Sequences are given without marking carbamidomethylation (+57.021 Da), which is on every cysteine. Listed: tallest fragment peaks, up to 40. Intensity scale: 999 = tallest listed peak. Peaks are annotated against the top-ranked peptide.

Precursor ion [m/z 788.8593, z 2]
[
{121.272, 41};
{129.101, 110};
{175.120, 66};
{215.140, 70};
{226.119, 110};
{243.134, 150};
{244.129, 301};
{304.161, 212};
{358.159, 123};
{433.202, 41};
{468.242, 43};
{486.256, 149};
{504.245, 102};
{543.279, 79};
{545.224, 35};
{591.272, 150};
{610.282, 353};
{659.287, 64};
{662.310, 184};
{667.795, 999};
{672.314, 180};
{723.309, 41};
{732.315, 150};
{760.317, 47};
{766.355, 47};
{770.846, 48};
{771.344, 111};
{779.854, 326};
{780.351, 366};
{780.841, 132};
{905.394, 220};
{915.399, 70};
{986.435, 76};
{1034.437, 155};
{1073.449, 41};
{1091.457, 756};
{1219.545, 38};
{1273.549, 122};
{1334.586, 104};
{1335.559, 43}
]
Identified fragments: 175.120 (y1 +R); 304.161 (y2 +E); 433.202 (y3 +E); 504.245 (y4 +A); 591.272 (y5 +S); 662.310 (y6 +A); 905.394 (y8 +DQ); 1034.437 (y9 +E); 1091.457 (y10 +G); 1219.545 (y11 +K); 610.282 (y11(2+)); 1334.586 (y12 +D); 667.795 (y12(2+)); 732.315 (y13(2+) +E); 243.134 (b2 +LE); 358.159 (b3 +D); 486.256 (b4 +K); 543.279 (b5 +G); 672.314 (b6 +E); 915.399 (b8 +DQ); 986.435 (b9 +A); 1273.549 (b12 +SAE); 1073.449 (y10-18); 659.287 (y12-17(2+)); 723.309 (y13-18(2+)); 468.242 (b4-18); 215.140 (a2); 779.854 (p-18(2+)); 780.351 (p-17(2+)); 244.129 (int. DK)
Top candidate: LEDKGEDQASAEER
Match confidence: 99%
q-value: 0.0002
From protein: Uncharacterized J domain-containing protein C4H3.01 (SPAC4H3.01, Q10209)
Residues: 284-297
Residues the ladder does not order: D7-Q8

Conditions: The sample was obtained from Schizosaccharomyces pombe. Sample details: strain: h- cwf28-TAP::KanMX4; genotype: Cwf28 C-terminally TAP-tagged; material: tandem affinity purification eluate from cells; treatment: bait: Cwf28-TAP; medium: YE + 5S, 32 °C; extract: tandem affinity purification, tryptic digest. The proteins were cleaved with trypsin. Acquisition: HCD on LTQ Orbitrap Elite.